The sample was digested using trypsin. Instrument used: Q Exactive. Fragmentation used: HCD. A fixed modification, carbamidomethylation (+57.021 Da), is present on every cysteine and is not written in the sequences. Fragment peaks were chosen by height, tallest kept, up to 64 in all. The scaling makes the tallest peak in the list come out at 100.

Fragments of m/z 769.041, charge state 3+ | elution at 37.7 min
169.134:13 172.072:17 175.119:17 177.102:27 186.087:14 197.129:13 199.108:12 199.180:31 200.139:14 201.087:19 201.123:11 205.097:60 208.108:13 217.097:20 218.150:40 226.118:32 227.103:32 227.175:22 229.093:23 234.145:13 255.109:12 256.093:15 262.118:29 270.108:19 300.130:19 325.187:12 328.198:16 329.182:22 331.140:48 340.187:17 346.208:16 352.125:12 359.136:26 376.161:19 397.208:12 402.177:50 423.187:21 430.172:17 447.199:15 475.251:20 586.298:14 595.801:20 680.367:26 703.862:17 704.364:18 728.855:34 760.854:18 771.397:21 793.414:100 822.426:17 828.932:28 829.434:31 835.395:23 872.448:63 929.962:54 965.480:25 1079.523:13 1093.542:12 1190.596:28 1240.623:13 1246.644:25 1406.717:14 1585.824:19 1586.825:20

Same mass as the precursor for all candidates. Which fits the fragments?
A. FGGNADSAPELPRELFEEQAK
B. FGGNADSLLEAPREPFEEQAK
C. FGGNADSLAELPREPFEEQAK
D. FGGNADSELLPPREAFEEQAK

FGGNADSAPELPRELFEEQAK (A). Matched b and y fragment ions: 16 for A, 12 for B, 12 for C and 12 for D.

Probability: 99%
Fragment matches:
m/z 218.150: y2+
m/z 346.208: y3+
m/z 475.251: y4+
m/z 1246.644: y10+
m/z 680.367: y11++
m/z 1585.824: y13+
m/z 793.414: y13++
m/z 828.932: y14++
m/z 872.448: y15++
m/z 929.962: y16++
m/z 965.480: y17++
m/z 1079.523: y20++
m/z 205.097: b2+
m/z 262.118: b3+
m/z 376.161: b4+
m/z 447.199: b5+
m/z 200.139: y2-H2O+
m/z 201.123: y2-NH3+
m/z 328.198: y3-H2O+
m/z 329.182: y3-NH3+
m/z 359.136: b4-NH3+
m/z 430.172: b5-NH3+
m/z 177.102: a2+
m/z 172.072: internal GN
m/z 186.087: internal NA
m/z 199.108: internal PE-CO
m/z 227.103: internal PE
m/z 229.093: internal GGN
m/z 300.130: internal GGNA
m/z 340.187: internal PEL
m/z 829.434: y14++ iso1
m/z 1586.825: y13+ iso1